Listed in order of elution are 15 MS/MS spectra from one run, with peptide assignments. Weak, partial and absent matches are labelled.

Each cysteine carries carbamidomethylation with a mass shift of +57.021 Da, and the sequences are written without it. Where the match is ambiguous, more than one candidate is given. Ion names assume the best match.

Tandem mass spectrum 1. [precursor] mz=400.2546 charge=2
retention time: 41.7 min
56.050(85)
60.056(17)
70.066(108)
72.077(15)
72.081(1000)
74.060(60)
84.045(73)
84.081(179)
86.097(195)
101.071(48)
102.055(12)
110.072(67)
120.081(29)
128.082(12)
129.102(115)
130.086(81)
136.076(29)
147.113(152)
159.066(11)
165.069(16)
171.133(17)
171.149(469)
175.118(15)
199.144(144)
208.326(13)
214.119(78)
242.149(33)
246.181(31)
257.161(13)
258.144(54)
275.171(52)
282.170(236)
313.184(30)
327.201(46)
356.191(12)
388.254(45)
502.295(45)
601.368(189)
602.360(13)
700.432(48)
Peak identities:
  147.113 y1
  275.171 y2
  388.254 y3
  502.295 y4
  601.368 y5
  700.432 y6
  199.144 b2
  129.102 y1-H2O
  130.086 y1-NH3
  257.161 y2-H2O
  258.144 y2-NH3
  171.149 a2
  214.119 internal VN
  242.149 internal LQ
  313.184 internal VVN
  327.201 internal VNL
  356.191 internal NLQ
  72.081 Imm-V
  84.045 Imm-Q-NH3
  84.081 Imm-K-NH3
  86.097 Imm-L/I
  101.071 Imm-Q
Leading candidate: VVVNLQK 98%
PTMs: none | Source protein: Dipeptidyl peptidase 1 (CTSC, H0ZRP9) | Residues the ladder does not order: none

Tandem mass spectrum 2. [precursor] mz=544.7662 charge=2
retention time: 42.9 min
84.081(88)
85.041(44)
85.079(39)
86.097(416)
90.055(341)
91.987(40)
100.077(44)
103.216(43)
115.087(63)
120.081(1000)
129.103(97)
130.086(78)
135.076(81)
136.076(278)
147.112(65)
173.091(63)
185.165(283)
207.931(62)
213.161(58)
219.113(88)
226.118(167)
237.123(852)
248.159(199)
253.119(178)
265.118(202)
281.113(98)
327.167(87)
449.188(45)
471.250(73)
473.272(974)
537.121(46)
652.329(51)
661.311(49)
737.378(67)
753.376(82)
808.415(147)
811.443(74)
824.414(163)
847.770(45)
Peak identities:
  147.112 y1
  248.159 y2
  824.414 y7
  265.118 b2
  129.103 y1-H2O
  130.086 y1-NH3
  237.123 a2
  84.081 Imm-K-NH3
  136.076 Imm-Y
Leading candidate: TYYAVQDTK 55% or anything else 45%

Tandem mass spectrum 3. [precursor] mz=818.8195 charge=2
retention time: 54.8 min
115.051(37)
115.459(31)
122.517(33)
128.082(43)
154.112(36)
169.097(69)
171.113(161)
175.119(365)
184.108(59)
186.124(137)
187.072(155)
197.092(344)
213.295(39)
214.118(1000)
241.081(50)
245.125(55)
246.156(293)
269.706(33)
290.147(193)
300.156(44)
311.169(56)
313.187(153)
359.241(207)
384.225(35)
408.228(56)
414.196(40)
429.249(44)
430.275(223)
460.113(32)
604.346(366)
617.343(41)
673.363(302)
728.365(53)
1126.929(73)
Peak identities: none made
Leading candidate: no peptide assigned

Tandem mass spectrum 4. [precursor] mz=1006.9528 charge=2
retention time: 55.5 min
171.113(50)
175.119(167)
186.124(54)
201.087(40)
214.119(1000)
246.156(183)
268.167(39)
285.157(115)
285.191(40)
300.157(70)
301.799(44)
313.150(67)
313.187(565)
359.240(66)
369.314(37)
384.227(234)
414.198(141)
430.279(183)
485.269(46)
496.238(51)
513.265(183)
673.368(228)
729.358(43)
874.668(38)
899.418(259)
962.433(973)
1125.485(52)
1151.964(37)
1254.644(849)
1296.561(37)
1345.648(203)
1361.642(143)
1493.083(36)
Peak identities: none made
Leading candidate: no peptide assigned

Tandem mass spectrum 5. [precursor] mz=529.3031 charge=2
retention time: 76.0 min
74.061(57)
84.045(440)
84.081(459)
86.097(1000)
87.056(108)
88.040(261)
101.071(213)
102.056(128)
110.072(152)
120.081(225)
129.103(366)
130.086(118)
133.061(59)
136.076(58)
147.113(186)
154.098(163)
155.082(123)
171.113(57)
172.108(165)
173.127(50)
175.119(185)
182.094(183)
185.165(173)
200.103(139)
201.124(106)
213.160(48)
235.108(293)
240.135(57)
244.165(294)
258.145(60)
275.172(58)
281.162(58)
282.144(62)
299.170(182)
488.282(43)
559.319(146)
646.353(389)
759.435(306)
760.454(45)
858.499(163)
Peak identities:
  175.119 y1
  488.282 y4
  559.319 y5
  646.353 y6
  759.435 y7
  858.499 y8
  200.103 b2
  299.170 b3
  182.094 b2-H2O
  281.162 b3-H2O
  282.144 b3-NH3
  101.071 a1
  172.108 a2
  171.113 internal AV
  173.127 internal LS-CO
  185.165 internal VL-CO
  201.124 internal LS
  213.160 internal VL
  84.045 Imm-E-H2O
  86.097 Imm-L/I
  102.056 Imm-E
Leading candidate: QAVLSALAER 95%
PTMs: none | Source protein: Alanine aminotransferase 1 (LOC121469315, A0A674HH13) | Residues the ladder does not order: Q1-A2, L7-E9

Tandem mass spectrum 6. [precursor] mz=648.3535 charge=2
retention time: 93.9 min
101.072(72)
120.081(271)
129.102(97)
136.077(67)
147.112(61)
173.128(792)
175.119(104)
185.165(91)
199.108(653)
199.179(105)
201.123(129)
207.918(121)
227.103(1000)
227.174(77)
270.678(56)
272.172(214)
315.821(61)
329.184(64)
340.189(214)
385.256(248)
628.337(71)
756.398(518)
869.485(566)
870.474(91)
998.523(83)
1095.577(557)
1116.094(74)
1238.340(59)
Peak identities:
  175.119 y1
  272.172 y2
  385.256 y3
  628.337 y5
  756.398 y7
  869.485 y8
  998.523 y9
  1095.577 y10
  201.123 b2
  173.128 a2
  199.108 internal PE-CO
  227.103 internal PE
  101.072 Imm-Q
Leading candidate: TVPELGAQDLPR 99%
PTMs: none | Source protein: Isochorismatase domain containing 2 (ISOC2, A0A674GHN2) | Residues the ladder does not order: T1-V2, G6-A7, Q8-D9

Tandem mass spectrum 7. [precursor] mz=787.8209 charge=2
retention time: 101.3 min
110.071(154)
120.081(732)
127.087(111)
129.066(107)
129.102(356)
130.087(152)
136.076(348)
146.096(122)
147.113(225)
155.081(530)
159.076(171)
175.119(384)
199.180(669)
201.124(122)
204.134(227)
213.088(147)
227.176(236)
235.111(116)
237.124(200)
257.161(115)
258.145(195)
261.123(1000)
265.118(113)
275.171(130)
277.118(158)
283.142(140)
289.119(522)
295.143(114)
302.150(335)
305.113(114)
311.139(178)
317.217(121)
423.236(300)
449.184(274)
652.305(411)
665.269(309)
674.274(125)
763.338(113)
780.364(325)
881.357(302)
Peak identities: none made
Leading candidate: unidentified

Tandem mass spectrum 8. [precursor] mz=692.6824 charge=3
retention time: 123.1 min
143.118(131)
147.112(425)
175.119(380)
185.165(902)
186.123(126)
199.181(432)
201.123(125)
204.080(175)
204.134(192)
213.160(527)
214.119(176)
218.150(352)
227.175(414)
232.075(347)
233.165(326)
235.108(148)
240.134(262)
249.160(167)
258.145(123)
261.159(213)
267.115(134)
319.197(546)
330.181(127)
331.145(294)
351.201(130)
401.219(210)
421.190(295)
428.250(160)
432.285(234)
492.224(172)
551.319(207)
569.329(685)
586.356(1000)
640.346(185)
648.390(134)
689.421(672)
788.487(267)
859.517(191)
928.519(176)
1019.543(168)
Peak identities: none made
Leading candidate: none found

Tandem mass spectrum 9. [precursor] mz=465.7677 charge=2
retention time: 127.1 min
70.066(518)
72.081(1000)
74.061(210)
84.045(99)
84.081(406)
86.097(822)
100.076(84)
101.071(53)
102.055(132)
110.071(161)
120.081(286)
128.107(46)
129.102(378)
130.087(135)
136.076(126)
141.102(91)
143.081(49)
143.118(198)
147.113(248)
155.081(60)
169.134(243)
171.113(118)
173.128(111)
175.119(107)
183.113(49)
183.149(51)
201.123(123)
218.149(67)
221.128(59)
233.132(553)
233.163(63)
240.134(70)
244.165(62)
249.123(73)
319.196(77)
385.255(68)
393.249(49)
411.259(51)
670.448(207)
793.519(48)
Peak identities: none made
Leading candidate: no reliable match

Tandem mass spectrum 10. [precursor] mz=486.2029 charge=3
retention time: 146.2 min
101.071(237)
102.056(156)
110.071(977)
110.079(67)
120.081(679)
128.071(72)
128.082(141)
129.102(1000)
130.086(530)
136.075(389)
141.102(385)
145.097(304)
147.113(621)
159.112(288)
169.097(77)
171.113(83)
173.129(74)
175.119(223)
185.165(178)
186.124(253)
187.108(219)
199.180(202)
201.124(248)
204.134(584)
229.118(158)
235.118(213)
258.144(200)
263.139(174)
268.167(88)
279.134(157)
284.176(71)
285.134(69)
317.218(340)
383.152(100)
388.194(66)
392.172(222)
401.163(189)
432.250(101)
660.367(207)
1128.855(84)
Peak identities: none made
Leading candidate: unidentified

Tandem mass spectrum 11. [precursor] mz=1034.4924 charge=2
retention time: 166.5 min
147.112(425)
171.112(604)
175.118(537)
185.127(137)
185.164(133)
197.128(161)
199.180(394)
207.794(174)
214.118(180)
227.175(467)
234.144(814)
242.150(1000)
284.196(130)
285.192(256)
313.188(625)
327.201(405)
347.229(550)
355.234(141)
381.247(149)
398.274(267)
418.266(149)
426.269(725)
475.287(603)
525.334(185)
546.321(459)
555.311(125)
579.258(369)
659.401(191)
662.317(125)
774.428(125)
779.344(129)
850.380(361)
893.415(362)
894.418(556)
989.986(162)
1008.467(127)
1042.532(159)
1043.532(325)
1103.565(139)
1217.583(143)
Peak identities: none made
Leading candidate: unknown

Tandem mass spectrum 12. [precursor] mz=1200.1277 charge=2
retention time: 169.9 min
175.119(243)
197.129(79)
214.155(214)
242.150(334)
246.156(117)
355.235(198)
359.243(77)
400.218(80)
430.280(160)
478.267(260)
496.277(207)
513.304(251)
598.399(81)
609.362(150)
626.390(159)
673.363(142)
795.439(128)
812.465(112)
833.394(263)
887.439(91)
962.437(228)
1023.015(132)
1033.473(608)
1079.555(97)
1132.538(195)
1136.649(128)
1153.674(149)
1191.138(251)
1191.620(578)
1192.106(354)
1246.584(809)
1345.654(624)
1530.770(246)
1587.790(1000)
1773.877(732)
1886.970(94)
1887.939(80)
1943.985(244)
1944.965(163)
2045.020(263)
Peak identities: none made
Leading candidate: unassigned

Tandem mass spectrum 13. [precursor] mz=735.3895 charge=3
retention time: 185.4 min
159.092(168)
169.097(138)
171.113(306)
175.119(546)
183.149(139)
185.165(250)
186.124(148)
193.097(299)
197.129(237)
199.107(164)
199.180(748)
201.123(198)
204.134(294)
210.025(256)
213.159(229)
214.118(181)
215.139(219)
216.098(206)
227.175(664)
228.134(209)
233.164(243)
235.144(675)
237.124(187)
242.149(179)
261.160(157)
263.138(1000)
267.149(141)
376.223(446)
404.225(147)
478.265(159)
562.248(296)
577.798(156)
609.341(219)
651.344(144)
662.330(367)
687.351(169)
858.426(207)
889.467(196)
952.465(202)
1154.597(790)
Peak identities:
  175.119 y1
  1154.597 y10
  577.798 y10 2+
  858.426 y15 2+
  263.138 b2
  376.223 b3
  235.144 a2
  562.248 internal PTTFD
Leading candidate: YVIIPTTFDPGHEGEFLLR 65% or anything else 35%

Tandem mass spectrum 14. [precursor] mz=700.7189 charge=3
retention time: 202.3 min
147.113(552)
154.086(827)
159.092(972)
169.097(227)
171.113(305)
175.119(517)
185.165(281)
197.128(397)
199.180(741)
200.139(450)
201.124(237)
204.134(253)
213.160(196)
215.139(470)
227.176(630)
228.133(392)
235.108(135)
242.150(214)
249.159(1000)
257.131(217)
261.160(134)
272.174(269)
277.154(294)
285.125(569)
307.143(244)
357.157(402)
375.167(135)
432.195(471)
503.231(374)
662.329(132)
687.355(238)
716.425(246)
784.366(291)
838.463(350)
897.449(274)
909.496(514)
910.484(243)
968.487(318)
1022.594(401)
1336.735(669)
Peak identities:
  147.113 y1
  838.463 y7
  909.496 y8
  1022.594 y9
  1336.735 y13
  277.154 b2
  716.425 y14-H2O 2+
  249.159 a2
  228.133 internal IGG
  357.157 internal STW-H2O
  375.167 internal STW
  159.092 Imm-W
Leading candidate: LYSTWIGGSILASLDTFKK 90%
PTMs: none | Source protein: Actin related protein 1A (ACTR1A, A0A674GAR7) | Residues the ladder does not order: L1-Y2, S3-I6, G7-I10, S13-K18

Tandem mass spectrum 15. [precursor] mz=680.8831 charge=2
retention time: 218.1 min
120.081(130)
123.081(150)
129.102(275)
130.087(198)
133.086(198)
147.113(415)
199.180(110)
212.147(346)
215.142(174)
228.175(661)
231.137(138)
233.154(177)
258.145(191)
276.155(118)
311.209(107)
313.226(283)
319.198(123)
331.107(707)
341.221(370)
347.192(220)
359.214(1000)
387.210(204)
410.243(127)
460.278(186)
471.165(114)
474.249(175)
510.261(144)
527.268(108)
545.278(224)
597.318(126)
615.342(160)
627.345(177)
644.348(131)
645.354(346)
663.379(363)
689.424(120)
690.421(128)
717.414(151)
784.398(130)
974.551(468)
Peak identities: none made
Leading candidate: no reliable match

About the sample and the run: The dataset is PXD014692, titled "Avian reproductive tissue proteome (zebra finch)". Source species: Taeniopygia guttata. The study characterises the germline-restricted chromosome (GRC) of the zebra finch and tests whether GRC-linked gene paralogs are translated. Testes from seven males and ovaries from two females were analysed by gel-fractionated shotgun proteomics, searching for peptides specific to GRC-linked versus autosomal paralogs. Gonads dounced in RIPA buffer, 150 µg protein run on NuPAGE gel, 4 molecular-weight fractions per sample, in-gel trypsin digestion, StageTip desalting; EASY-nLC 1200 C18 215-min gradient, Q Exactive HF Top20 DDA, MaxQuant LFQ. The enzyme used for digestion was trypsin. The data were collected using HCD fragmentation.